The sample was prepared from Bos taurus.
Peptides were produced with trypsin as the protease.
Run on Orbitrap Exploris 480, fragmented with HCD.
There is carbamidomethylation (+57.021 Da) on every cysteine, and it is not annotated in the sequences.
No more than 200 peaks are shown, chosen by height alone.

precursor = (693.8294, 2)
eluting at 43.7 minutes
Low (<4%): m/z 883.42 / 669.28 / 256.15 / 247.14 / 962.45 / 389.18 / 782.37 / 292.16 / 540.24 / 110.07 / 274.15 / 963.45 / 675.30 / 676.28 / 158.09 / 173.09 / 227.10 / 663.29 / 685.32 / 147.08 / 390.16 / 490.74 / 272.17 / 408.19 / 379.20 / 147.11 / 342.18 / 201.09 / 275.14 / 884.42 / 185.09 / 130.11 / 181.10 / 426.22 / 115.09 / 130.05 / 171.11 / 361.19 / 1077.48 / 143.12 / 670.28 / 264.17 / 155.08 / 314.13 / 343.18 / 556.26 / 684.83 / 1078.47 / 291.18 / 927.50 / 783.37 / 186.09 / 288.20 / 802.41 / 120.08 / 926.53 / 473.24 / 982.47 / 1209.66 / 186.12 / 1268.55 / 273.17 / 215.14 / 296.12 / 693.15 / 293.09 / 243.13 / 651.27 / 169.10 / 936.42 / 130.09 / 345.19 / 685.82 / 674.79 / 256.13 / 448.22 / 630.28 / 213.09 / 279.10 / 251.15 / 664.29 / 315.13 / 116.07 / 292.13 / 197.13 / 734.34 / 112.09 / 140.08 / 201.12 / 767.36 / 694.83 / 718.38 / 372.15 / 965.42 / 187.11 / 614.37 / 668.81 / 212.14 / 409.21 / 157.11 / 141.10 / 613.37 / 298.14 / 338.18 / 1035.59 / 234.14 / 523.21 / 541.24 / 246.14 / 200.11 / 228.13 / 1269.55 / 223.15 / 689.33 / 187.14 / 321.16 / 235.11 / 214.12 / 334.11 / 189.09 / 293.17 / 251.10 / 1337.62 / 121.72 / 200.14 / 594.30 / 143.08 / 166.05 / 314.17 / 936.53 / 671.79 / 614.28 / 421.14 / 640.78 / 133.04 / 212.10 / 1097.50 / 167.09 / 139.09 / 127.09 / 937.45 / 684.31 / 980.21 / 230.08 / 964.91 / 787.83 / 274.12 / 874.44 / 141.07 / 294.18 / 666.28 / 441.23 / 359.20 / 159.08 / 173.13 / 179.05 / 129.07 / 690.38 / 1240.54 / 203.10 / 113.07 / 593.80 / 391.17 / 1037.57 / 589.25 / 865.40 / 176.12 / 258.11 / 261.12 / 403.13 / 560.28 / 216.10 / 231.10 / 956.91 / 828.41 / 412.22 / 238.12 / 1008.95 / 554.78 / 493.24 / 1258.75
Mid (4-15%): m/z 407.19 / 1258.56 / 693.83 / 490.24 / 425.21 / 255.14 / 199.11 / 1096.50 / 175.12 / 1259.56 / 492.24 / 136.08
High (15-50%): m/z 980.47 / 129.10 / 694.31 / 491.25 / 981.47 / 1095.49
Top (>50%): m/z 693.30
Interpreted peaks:
112.09  imm(R-NH3)
136.08  imm(Y)
157.11  y1-H2O
158.09  y1-NH3
171.11  internal-PT-CO
175.12  y1
176.12  y1 iso1
181.10  internal-PT-H2O
185.09  internal-DP-CO
187.14  internal-TI-CO
197.13  internal-TI-H2O
199.11  internal-PT
200.11  internal-PT iso1
213.09  internal-DP
215.14  internal-TI
243.13  internal-IE
251.10  internal-SY
264.17  a2
274.15  b2-H2O
275.14  b2-NH3
279.10  internal-YD
292.16  b2
293.17  b2 iso1
296.12  internal-DPT-H2O
314.13  internal-DPT
321.16  y2-NH3
338.18  y2
379.20  a3
389.18  b3-H2O
390.16  b3-NH3
391.17  b3-NH3 iso1
407.19  b3
408.19  b3 iso1
425.21  y3
426.22  y3 iso1
441.23  internal-PTIE
490.74  y8(2+)
523.21  y4-NH3
540.24  y4
541.24  y4 iso1
556.26  internal-PTIED
651.27  y5-H2O
669.28  y5
670.28  y5 iso1
684.83  precursor-H2O(2+)
685.32  precursor-NH3(2+)
685.82  precursor-NH3(2+) iso1
690.38  a6
693.83  precursor(2+)
718.38  b6
782.37  y6
783.37  y6 iso1
865.40  y7-H2O
883.42  y7
884.42  y7 iso1
962.45  b8
963.45  b8 iso1
980.47  y8
981.47  y8 iso1
982.47  y8 iso2
1077.48  y9-H2O
1078.47  y9-NH3
1095.49  y9
1096.50  y9 iso1
1097.50  y9 iso2
1240.54  y10-H2O
1258.56  y10
1259.56  y10 iso1
Peptide: KYDPTIEDSYR
Assignment confidence: 0.99
Close rivals: none
Modified residues: none
Elemental formula: C61H91N15O22
Monoisotopic mass: 1385.6463 Da
Mass error: -1.5 ppm
Share of listed intensity explained: 43%
Bonds covered: 10 of 10
Neutral mass: 1385.644 Da
Specificity: one end was not made by the enzyme
Stretches of unproven order: none